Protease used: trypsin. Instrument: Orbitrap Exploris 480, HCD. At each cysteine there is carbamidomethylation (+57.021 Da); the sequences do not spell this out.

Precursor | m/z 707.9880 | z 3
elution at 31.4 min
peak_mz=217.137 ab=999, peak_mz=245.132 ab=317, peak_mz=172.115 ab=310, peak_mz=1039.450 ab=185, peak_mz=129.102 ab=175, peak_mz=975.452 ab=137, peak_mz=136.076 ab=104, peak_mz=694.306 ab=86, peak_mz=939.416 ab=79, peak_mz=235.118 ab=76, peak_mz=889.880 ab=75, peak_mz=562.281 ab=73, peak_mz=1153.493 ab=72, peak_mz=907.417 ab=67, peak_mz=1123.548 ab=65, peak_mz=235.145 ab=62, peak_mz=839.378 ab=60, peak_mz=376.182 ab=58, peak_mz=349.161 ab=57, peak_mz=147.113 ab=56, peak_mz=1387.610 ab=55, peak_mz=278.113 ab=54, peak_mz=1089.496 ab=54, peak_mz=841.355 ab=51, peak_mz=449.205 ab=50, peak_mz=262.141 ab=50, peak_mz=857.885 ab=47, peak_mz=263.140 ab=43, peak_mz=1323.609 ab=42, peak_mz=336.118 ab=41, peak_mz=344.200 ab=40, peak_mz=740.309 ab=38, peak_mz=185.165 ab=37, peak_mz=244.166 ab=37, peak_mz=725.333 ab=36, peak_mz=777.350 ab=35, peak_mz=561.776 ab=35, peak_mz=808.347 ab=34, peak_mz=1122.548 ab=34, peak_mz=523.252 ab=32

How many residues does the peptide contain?
A total of 18 residues.

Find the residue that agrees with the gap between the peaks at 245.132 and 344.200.
Delta = 99.068; match: valine (V) (residue mass 99.068).

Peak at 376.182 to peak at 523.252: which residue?
The spacing of 147.070 matches phenylalanine (F), whose residue mass is 147.068.

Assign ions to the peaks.
ion	m/z
y1-H2O	129.102
imm(Y)	136.076
y1	147.113
a2	217.137
internal PH	235.118
internal VY-CO	235.145
b2	245.132
y2	262.141
internal VY	263.140
internal YN	278.113
b3	344.200
internal NPH	349.161
y3	376.182
y4	523.252
y12++	694.306
y7-CH4SO	777.350
y14++	808.347
y7	841.355
y15-CH4SO++	857.885
y15++	889.880
y16-CH4SO++	907.417
y16++	939.416
y9-CH4SO	975.452
y9	1039.450
y10-CH4SO	1089.496
y10	1153.493
y12-CH4SO	1323.609
y12	1387.610

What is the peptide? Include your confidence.
MIVYNNPHNPTGM[Oxidation]NFNDK - 0.99

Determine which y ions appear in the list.
y1, y2, y3, y4, y7, y9, y10, y12, y14, y15 and y16.

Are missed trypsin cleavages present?
None.